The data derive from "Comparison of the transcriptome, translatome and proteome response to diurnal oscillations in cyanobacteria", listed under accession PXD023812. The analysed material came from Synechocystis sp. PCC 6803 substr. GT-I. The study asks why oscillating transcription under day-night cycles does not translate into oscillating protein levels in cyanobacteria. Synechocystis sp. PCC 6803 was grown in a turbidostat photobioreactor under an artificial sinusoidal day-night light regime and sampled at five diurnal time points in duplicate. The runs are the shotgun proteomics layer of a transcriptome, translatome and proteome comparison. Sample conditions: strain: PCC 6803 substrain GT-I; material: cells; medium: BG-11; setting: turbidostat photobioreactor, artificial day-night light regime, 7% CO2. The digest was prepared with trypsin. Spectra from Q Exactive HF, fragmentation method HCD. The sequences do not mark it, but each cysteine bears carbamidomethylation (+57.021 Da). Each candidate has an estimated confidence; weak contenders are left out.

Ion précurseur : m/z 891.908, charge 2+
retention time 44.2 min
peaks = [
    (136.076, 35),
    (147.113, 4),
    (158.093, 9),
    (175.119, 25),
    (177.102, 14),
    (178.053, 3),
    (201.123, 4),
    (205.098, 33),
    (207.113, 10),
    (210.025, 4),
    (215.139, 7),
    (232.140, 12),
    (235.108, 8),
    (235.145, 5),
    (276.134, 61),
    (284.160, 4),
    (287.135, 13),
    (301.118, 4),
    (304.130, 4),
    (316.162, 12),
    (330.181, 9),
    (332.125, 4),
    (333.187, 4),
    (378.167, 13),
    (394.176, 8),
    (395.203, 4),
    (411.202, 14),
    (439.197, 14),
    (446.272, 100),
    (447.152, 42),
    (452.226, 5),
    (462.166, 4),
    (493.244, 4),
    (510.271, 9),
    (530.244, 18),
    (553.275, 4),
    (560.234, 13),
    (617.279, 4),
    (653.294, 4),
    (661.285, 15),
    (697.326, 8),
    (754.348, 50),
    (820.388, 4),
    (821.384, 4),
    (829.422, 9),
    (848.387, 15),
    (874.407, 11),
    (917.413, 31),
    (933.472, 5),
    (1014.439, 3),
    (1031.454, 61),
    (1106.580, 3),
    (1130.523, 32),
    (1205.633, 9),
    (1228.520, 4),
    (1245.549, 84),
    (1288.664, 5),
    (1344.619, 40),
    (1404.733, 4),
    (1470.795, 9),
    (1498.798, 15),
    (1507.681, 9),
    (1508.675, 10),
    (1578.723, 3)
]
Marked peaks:
* 175.119 = y1 +R
* 232.140 = y2 +G
* 395.203 = y3 +Y
* 452.226 = y4 +G
* 553.275 = y5 +T
* 697.326 = y7 +GS
* 754.348 = y8 +G
* 917.413 = y9 +Y
* 1031.454 = y10 +N
* 1130.523 = y11 +V
* 1245.549 = y12 +D
* 1344.619 = y13 +V
* 1507.681 = y14 +Y
* 1578.723 = y15 +A
* 205.098 = b2 +GF
* 276.134 = b3 +A
* 439.197 = b4 +Y
* 653.294 = b6 +VD
* 158.093 = y1-NH3
* 1228.520 = y12-NH3
* 848.387 = b8-H2O
* 177.102 = a2
* 411.202 = a4
* 207.113 = int AY-CO
* 235.108 = int AY
* 378.167 = int YVD
* 136.076 = Y immonium
* 1508.675 = y14 13C
Proposed sequence: GFAYVDVNYGGSTGYGR (confident)
Chemical formula: C80H111N21O26
Matched intensity: 62%
Protein match: Slr0825 protein (slr0825, Q55413)
Protein positions: 436-452
Protein's organism: Synechocystis sp.
Neutral mass: 1781.801 Da